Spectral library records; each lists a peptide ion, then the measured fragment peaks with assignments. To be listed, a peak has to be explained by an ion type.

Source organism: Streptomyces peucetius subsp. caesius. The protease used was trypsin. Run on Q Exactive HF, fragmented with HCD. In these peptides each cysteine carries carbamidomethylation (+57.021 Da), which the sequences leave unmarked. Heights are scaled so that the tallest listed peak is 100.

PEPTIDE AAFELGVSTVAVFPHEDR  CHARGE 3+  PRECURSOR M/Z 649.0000
BEGIN PEAKS
143.0812 <15> [b(2)]
158.0925 <14> [y(1)-NH3]
175.1193 <100> [y(1)]
290.1501 <32> [b(3)]
327.1584 <18> [y(5)++]
348.1537 <12> [internal-AFE]
556.2478 <12> [y(4)]
653.3022 <76> [y(5)]
800.3651 <64> [y(6)]
899.4419 <35> [y(7)]
970.4755 <75> [y(8)]
1069.5415 <24> [y(9)]
1170.5771 <30> [y(10)]
END PEAKS
Estimated confidence: 99%

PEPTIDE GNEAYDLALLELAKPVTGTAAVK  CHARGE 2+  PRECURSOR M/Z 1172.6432
BEGIN PEAKS
172.0718 <16> [b(2)]
201.0872 <5> [internal-EA]
244.0924 <5> [internal-NE]
246.1823 <10> [y(2)]
284.0872 <8> [b(3)-NH3]
297.1175 <3> [internal-NEA-H2O]
298.1754 <4> [internal-PVT]
298.2130 <6> [internal-LAL]
300.1554 <4> [internal-DLA]
301.1149 <19> [b(3)]
315.1291 <7> [internal-NEA]
317.2192 <9> [y(3)]
350.1347 <5> [internal-AYD]
355.1241 <22> [b(4)-NH3]
372.1515 <17> [b(4)]
388.2556 <9> [y(4)]
392.1817 <5> [internal-YDL]
413.2395 <4> [internal-DLAL]
427.2556 <7> [internal-ALLE]
456.2437 <3> [internal-PVTGT]
463.2187 <6> [internal-AYDL]
489.3036 <5> [y(5)]
518.1908 <5> [b(5)-NH3]
527.2816 <5> [internal-PVTGTA]
535.2144 <5> [b(5)]
546.3264 <10> [y(6)]
632.2288 <6> [b(6)-H2O]
633.2151 <5> [b(6)-NH3]
647.3723 <19> [y(7)]
650.2391 <6> [b(6)]
745.3192 <5> [b(7)-H2O]
746.2998 <11> [b(7)-NH3]
763.3232 <10> [b(7)]
816.3489 <8> [b(8)-H2O]
817.3359 <20> [b(8)-NH3]
825.4841 <14> [y(9)-H2O]
834.3629 <20> [b(8)]
843.4937 <100> [y(9)]
848.0228 <5> [y(17)++]
929.4288 <5> [b(9)-H2O]
930.4227 <11> [b(9)-NH3]
947.4453 <15> [b(9)]
953.5724 <4> [y(10)-H2O]
971.5890 <37> [y(10)]
1042.6283 <40> [y(11)]
1060.5364 <7> [b(10)]
1155.7109 <34> [y(12)]
1189.5741 <9> [b(11)]
1266.7422 <8> [y(13)-H2O]
1267.7292 <4> [y(13)-NH3]
1284.7524 <48> [y(13)]
1397.8361 <47> [y(14)]
1510.9253 <37> [y(15)]
1581.9550 <30> [y(16)]
1695.0289 <8> [y(17)]
1810.0596 <9> [y(18)]
END PEAKS
Estimated confidence: 99%

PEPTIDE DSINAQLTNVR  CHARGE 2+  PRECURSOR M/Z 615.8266
BEGIN PEAKS
86.0971 <100> [immonium L/I]
175.0714 <12> [a(2)]
175.1194 <35> [y(1)]
185.0564 <8> [b(2)-H2O]
186.0880 <15> [internal-NA]
203.0665 <13> [b(2)]
228.1340 <12> [internal-IN]
274.1866 <8> [y(2)]
298.1396 <28> [b(3)-H2O]
316.1518 <10> [b(3)]
329.1795 <9> [internal-LTN]
388.2289 <14> [y(3)]
489.2767 <40> [y(4)]
602.3605 <55> [y(5)]
730.4192 <59> [y(6)]
801.4608 <57> [y(7)]
898.4727 <15> [y(8)-NH3]
915.5018 <75> [y(8)]
END PEAKS
Estimated confidence: 99%

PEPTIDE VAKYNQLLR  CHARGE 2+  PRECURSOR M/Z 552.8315
BEGIN PEAKS
84.0451 <5> [immonium Q-NH3]
84.0814 <65> [immonium K-NH3]
86.0970 <41> [immonium L/I]
101.0713 <9> [immonium Q]
101.1078 <3> [immonium K]
112.0873 <6> [immonium R-NH3]
136.0760 <27> [immonium Y]
143.1182 <32> [a(2)]
158.0927 <5> [y(1)-NH3]
171.1129 <15> [b(2)]
175.1193 <37> [y(1)]
200.1397 <31> [internal-AK]
243.1084 <3> [internal-NQ]
250.1190 <16> [internal-YN-CO]
271.1783 <2> [y(2)-NH3]
278.1134 <4> [internal-YN]
288.2035 <13> [y(2)]
299.2079 <3> [b(3)]
356.1925 <3> [internal-NQL]
363.2036 <4> [internal-AKY]
401.2883 <6> [y(3)]
444.2612 <4> [b(4)-H2O]
459.2641 <14> [y(7)-NH3++]
462.2766 <7> [b(4)]
467.7777 <46> [y(7)++]
494.7789 <3> [y(8)-NH3++]
503.2944 <20> [y(8)++]
529.3470 <10> [y(4)]
544.3132 <4> [precursor-NH3++]
626.3630 <3> [y(5)-NH3]
643.3891 <49> [y(5)]
789.4229 <4> [y(6)-NH3]
806.4530 <100> [y(6)]
917.5156 <3> [y(7)-NH3]
934.5515 <22> [y(7)]
1005.5829 <6> [y(8)]
END PEAKS
Estimated confidence: 99%

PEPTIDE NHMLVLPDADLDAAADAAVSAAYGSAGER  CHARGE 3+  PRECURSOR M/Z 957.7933
BEGIN PEAKS
201.1237 <6> [internal-DL-CO]
211.1448 <4> [internal-LP]
213.0871 <10> [internal-PD]
229.1191 <6> [internal-DL]
235.0843 <4> [b(2)-NH3]
252.1093 <16> [b(2)]
258.1088 <23> [internal-DAA]
284.1242 <12> [internal-PDA]
300.1541 <4> [internal-ADL]
304.1606 <3> [y(2)]
329.1456 <15> [internal-DAAA]
344.1529 <6> [y(3)-NH3]
355.1600 <3> [a(3)]
361.1833 <16> [y(3)]
365.1361 <3> [b(3)-H2O]
383.1479 <18> [b(3)]
399.1494 <29> [internal-PDAD]
415.1881 <7> [y(4)-NH3]
432.2216 <15> [y(4)]
479.2044 <4> [b(4)-NH3]
496.2339 <31> [b(4)]
512.2350 <15> [internal-PDADL]
519.2523 <18> [y(5)]
553.7713 <6> [b(10)++]
558.2648 <4> [y(6)-H2O]
567.3088 <5> [a(5)]
576.2738 <57> [y(6)]
595.3018 <66> [b(5)]
610.3158 <7> [b(11)++]
627.2601 <36> [internal-PDADLD]
667.8226 <14> [b(12)++]
680.3928 <5> [a(6)]
691.3490 <6> [b(6)-NH3]
694.8281 <3> [b(13)-NH3++]
703.3416 <21> [b(13)++]
708.3862 <84> [b(6)]
730.3501 <3> [b(14)-NH3++]
738.8574 <18> [b(14)++]
739.3398 <58> [y(7)]
774.3719 <7> [b(15)++]
810.3733 <49> [y(8)]
867.4108 <7> [b(17)++]
881.4124 <51> [y(9)]
903.4361 <4> [b(8)-NH3]
920.4666 <5> [b(8)]
950.4236 <4> [y(10)-H2O]
952.4501 <4> [b(19)++]
968.4435 <100> [y(10)]
991.4963 <9> [b(9)]
1067.5140 <48> [y(11)]
1106.5272 <22> [b(10)]
1138.5479 <40> [y(12)]
1192.5535 <4> [y(13)-NH3]
1209.5803 <20> [y(13)]
1219.6075 <6> [b(11)]
1324.6090 <25> [y(14)]
1334.6375 <8> [b(12)]
1395.6598 <15> [y(15)]
1405.6686 <6> [b(13)]
1476.7224 <5> [b(14)]
END PEAKS
Estimated confidence: 99%